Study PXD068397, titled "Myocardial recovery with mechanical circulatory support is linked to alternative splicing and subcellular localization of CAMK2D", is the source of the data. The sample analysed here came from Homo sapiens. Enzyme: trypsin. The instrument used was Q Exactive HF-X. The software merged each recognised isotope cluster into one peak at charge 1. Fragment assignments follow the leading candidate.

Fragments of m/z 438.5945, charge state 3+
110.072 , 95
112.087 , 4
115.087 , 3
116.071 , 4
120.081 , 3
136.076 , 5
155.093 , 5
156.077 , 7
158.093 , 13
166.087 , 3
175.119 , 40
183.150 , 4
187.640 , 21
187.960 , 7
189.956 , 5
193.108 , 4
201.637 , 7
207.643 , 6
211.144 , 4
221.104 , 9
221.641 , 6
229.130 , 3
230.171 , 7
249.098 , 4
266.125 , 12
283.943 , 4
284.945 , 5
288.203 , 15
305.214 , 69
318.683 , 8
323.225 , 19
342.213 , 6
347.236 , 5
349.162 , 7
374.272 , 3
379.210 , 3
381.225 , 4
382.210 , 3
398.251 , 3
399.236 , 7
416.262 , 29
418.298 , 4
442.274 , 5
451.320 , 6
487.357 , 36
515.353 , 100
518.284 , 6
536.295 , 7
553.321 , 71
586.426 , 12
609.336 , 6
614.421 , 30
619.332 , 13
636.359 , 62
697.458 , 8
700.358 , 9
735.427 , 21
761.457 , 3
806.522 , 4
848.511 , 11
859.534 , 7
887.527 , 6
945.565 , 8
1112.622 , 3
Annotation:
175.119 y(1)
288.203 y(2)
416.262 y(3)
553.321 y(4)
700.358 y(5)
515.353 b(2)
614.421 b(3)
761.457 b(4)
158.093 y(1)-17
398.251 y(3)-18
399.236 y(3)-17
536.295 y(4)-17
636.359 y(5)-64
735.427 y(6)-64
848.511 y(7)-64
697.458 b(4)-64
374.272 a(1)
487.357 a(2)
586.426 a(3)
266.125 int HQ
379.210 int HQL
110.072 Imm-H
112.087 Imm-R-17
305.214 tag ion
Top candidate: [+304.2071]-PLVM[+15.9949]HQLR, 0.99
Matched intensity: 73%
Cleavages seen: 6 of 7
Cleavage: one end was not made by the enzyme
Stretches of unproven order: P1-L2